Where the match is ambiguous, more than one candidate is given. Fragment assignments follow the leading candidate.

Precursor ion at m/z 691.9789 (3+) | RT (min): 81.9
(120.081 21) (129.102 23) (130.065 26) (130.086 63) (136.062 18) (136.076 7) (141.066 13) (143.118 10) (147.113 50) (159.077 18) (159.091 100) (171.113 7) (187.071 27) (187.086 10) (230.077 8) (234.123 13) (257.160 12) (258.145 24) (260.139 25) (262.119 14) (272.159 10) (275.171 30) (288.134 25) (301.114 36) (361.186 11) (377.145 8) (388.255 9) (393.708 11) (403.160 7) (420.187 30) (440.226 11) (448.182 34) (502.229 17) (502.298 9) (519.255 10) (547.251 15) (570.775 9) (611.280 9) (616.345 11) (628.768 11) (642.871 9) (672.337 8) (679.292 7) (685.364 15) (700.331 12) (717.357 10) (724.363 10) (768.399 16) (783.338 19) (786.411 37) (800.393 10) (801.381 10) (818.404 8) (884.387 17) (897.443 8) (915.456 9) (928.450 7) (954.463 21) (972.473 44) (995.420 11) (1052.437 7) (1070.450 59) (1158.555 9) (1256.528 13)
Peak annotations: y1 = 147.113 | y2 = 275.171 | y3 = 388.255 | y4 = 502.298 | y5 = 616.345 | y6 = 783.338 | y7 = 884.387 | y9 = 1070.450 | y10 = 1256.528 | y10^2 = 628.768 | y11^2 = 679.292 | b2 = 187.071 | b3 = 301.114 | b4 = 448.182 | b5 = 547.251 | b7 = 717.357 | b8 = 818.404 | y1-H2O = 129.102 | y1-NH3 = 130.086 | y2-H2O = 257.160 | y2-NH3 = 258.145 | y6-H3PO4 = 685.364 | y7-H3PO4 = 786.411 | y7-H3PO4^2 = 393.708 | y8-H3PO4 = 915.456 | y8-H2O = 995.420 | y9-H3PO4 = 972.473 | y9-H2O = 1052.437 | y10-H3PO4 = 1158.555 | b7-NH3 = 700.331 | b8-H2O = 800.393 | b8-NH3 = 801.381 | a2 = 159.077 | a4 = 420.187 | a5 = 519.255 | int(GL-CO) = 143.118 | int(GL) = 171.113 | int(DN) = 230.077 | int(NF-CO) = 234.123 | int(TW-CO) = 260.139 | int(NF) = 262.119 | int(GLT) = 272.159 | int(TW) = 288.134 | int(NFV) = 361.186 | int(DNF) = 377.145 | immonium F = 120.081 | immonium W = 159.091
Assignment: ADNFVGLTWGETS[+79.9663]NNIQK
How sure: secure, 99%
Chemical formula: C87H133N24O33P
Theoretical neutral mass: 2072.9204 Da
Precursor error: -2.7 ppm
Cleavages seen: 14 of 17
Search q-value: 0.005
Protein: PhoP/Q and low Mg2+ inducible outer membrane protein H1 (oprH, G3XD11)
Position in protein: 23-40
Precursor neutral mass: 2072.915 Da
Stretches of unproven order: A1-D2, G6-L7, G10-E11

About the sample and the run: organism=Pseudomonas aeruginosa PAO1. Sample conditions: strain: PAO1; genotype: overexpression of pfkA-pfkB-pfpC (KKP) from pHERD20T; treatment: L-arabinose induction; medium: LB with ampicillin. Enzymatic digestion was performed using trypsin. Instrument: Q Exactive HF; fragmentation: HCD.